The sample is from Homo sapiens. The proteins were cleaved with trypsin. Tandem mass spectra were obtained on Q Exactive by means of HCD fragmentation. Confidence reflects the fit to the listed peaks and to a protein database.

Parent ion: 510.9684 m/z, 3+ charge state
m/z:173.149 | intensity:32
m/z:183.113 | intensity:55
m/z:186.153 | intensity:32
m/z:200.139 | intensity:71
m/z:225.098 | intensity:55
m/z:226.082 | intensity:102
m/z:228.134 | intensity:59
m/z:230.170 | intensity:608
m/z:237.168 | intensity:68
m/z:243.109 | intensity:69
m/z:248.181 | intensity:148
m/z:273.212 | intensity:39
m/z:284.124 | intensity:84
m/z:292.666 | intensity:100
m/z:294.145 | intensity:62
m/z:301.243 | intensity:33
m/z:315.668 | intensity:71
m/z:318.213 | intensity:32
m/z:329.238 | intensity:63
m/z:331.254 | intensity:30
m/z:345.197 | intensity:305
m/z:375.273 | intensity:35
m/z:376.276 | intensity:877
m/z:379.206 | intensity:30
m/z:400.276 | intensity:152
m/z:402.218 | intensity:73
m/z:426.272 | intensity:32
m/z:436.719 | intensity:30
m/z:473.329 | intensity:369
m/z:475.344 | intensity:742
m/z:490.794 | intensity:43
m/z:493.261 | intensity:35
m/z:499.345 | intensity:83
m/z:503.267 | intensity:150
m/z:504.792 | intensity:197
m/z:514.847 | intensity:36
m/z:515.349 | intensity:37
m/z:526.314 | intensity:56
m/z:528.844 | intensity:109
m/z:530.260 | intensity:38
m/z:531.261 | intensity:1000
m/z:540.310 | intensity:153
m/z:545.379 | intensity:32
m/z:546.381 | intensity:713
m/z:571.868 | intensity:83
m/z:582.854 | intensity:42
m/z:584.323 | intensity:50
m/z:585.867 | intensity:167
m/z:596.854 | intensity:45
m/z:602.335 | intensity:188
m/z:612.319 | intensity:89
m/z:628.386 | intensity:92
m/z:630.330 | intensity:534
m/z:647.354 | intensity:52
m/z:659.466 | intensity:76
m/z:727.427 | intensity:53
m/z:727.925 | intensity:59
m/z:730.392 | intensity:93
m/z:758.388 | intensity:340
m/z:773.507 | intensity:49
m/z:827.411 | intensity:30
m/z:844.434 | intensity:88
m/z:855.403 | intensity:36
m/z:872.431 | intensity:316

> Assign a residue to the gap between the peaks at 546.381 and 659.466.
They sit 113.085 apart, and that matches leucine or isoleucine (L/I) (residue mass 113.084).

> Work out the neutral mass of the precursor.
1529.883 Da, the result of (m/z minus 1.00728) times 3.

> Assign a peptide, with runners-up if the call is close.
[TMT6plex]-N[Deamidated]GEVQNLAVK[TMT6plex]
Match probability: 0.99

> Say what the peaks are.
m/z 531.261: b3
m/z 376.276: y1
m/z 475.344: y2
m/z 546.381: y3
m/z 230.170: tag ion
m/z 630.330: b4
m/z 758.388: b5
m/z 872.431: b6
m/z 345.197: b1
m/z 602.335: a4
m/z 503.267: a3
m/z 730.392: a5
m/z 612.319: b4-H2O
m/z 844.434: a6
m/z 659.466: y4
m/z 402.218: b2
m/z 200.139: int(VQ-CO)
m/z 243.109: int(QN)
m/z 228.134: int(VQ)
m/z 773.507: y5
m/z 855.403: b6-NH3